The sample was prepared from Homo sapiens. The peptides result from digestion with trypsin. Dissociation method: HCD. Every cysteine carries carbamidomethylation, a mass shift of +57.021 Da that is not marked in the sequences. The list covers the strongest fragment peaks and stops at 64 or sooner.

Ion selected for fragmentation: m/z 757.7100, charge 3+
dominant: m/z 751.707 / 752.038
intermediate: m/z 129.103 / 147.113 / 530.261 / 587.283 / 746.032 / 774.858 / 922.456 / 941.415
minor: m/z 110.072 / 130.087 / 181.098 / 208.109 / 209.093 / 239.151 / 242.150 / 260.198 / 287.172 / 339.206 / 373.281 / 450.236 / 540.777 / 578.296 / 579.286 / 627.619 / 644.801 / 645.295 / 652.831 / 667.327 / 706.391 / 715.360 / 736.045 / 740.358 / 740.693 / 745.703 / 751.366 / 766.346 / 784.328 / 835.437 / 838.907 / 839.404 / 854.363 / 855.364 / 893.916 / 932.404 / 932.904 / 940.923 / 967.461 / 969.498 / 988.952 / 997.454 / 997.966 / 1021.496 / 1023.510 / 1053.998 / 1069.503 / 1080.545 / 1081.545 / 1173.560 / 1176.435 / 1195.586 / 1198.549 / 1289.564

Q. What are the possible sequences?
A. QPLQQKPYN(+0.98)NHSEMSDLLK (prob. 0.98)

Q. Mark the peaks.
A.
147.113: y1
260.198: y2
373.281: y3
706.391: y6
835.437: y7
922.456: y8
530.261: y9 2+
1173.560: y10
587.283: y10 2+
644.801: y11 2+
774.858: y13 2+
838.907: y14 2+
1023.510: y17 2+
339.206: b3
129.103: y1-H2O
130.087: y1-NH3
766.346: y13-NH3 2+
893.916: y15-H2O 2+
208.109: b2-H2O
209.093: b2-NH3
450.236: b4-NH3
578.296: b5-NH3
1080.545: b9-H2O
1081.545: b9-NH3
540.777: b9-H2O 2+
1195.586: b10-NH3
940.923: b16-H2O 2+
941.415: b16-NH3 2+
997.454: b17-H2O 2+
997.966: b17-NH3 2+
1053.998: b18-H2O 2+
751.707: precursor-H2O 3+
752.038: precursor-NH3 3+
242.150: int. LQ
110.072: imm. H
839.404: y14 2+ isotope

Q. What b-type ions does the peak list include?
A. b3.